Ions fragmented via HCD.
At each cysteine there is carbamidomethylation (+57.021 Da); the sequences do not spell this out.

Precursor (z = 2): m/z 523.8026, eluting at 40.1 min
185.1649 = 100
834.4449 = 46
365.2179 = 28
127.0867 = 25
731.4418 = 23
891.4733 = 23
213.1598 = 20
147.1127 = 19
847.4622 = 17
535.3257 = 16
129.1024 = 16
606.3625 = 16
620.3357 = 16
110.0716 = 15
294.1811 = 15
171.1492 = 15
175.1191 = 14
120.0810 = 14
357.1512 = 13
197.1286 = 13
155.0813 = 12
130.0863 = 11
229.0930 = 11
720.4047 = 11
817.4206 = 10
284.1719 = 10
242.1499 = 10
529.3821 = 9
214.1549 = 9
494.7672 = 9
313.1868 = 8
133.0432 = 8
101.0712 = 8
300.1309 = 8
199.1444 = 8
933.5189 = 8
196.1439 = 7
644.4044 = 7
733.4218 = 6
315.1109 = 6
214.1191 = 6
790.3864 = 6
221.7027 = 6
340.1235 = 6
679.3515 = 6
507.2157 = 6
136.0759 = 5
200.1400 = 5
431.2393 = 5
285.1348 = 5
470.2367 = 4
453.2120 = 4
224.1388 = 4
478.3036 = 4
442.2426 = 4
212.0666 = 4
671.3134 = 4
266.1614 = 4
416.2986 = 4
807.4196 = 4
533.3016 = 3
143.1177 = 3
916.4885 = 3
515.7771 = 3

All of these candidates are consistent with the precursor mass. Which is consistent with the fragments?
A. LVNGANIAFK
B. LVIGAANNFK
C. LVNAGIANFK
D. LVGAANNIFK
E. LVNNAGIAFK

Answer: E

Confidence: 0.99
Fragment assignments: 147.1127 y1 +K; 294.1811 y2 +F; 365.2179 y3 +A; 478.3036 y4 +I; 535.3257 y5 +G; 606.3625 y6 +A; 720.4047 y7 +N; 834.4449 y8 +N; 933.5189 y9 +V; 213.1598 b2 +LV; 129.1024 y1-H2O; 130.0863 y1-NH3; 817.4206 y8-NH3; 916.4885 y9-NH3; 185.1649 a2; 214.1191 int(VN); 229.0930 int(NN); 242.1499 int(AGI); 300.1309 int(NNA); 313.1868 int(AGIA); 357.1512 int(NNAG); 120.0810 imm F